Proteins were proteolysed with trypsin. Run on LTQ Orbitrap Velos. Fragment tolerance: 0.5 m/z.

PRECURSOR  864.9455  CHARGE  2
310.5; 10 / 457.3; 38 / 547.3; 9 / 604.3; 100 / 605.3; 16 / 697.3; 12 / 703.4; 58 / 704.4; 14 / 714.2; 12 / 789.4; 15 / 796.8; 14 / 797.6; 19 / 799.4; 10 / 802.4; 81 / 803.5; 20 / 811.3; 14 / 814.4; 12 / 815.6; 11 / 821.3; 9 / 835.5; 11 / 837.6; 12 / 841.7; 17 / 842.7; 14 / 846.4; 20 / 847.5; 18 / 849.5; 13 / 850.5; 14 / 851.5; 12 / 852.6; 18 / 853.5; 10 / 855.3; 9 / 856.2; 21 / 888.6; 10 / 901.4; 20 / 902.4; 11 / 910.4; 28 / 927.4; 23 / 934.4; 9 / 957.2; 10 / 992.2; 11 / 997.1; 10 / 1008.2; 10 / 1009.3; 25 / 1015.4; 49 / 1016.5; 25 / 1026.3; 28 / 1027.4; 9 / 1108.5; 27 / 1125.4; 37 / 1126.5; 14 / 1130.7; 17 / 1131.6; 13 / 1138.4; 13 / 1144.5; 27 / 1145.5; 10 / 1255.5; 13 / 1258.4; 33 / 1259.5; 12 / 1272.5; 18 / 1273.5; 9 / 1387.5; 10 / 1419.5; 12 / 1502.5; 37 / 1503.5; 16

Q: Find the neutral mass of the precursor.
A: First m/z − 1.00728, then × 2: 1727.876 Da.

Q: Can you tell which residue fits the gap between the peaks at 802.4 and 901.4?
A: The step is 99.0; valine (V) has residue mass 99.1 and matches it.

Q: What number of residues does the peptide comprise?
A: It contains 14 residues.

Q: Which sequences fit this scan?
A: LLDENENVVVFFYK [very strong, 99%]

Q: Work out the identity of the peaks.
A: 457.3: y3; 604.3: y4; 605.3: y4 isotope; 697.3: b6-NH3; 703.4: y5; 704.4: y5 isotope; 714.2: b6; 802.4: y6; 803.5: y6 isotope; 811.3: b7-NH3; 856.2: p-H2O^2+; 901.4: y7; 902.4: y7 isotope; 927.4: b8; 1008.2: b9-H2O; 1009.3: b9-NH3; 1015.4: y8; 1016.5: y8 isotope; 1026.3: b9; 1027.4: b9 isotope; 1108.5: b10-NH3; 1125.4: b10; 1126.5: b10 isotope; 1144.5: y9; 1145.5: y9 isotope; 1255.5: b11-NH3; 1258.4: y10; 1259.5: y10 isotope; 1272.5: b11; 1273.5: b11 isotope; 1387.5: y11; 1419.5: b12; 1502.5: y12; 1503.5: y12 isotope